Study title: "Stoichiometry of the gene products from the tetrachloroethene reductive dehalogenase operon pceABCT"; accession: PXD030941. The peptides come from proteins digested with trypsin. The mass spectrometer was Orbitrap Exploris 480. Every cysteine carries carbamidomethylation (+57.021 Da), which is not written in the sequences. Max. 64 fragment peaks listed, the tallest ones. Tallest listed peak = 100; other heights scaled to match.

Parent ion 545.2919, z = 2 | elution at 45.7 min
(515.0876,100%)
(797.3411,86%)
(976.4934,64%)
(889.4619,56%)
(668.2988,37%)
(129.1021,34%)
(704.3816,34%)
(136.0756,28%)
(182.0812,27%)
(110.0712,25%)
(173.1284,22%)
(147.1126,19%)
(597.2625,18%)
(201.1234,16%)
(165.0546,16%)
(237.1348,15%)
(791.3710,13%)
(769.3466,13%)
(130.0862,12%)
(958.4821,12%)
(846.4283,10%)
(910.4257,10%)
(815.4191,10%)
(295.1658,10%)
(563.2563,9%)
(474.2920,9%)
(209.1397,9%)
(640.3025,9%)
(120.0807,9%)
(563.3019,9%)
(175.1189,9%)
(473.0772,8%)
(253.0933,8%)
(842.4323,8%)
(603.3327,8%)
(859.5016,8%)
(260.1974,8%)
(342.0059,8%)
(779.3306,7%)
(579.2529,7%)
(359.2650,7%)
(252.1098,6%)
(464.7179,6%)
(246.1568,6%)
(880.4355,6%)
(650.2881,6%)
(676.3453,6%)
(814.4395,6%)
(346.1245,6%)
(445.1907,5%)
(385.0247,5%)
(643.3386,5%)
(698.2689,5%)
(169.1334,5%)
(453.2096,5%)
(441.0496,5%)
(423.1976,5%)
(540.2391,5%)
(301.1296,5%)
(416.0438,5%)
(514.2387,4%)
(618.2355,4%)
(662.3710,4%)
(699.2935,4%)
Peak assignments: y_1 +K (147.1126); y_2 +L (260.1974); y_3 +V (359.2650); y_4 +D (474.2920); y_5 +E (603.3327); y_6 +T (704.3816); y_8 +GQ (889.4619); y_9 +S (976.4934); b_2 +LS (201.1234); y_1-18 (129.1021); y_1-17 (130.0862); y_7-17 (815.4191); y_9-18 (958.4821); a_2 (173.1284); internal-TED (346.1245); internal-TEDV (445.1907)
Best match: LSGQTEDVLK
Match confidence: very strong, 99%
Chemical formula: C46H80N12O18
Theoretical neutral mass: 1088.5714 Da
Mass error: -1.9 ppm
Explained intensity: 34%
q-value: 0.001
Measured neutral mass: 1088.569 Da
Order not fixed by the main ion series: G3-Q4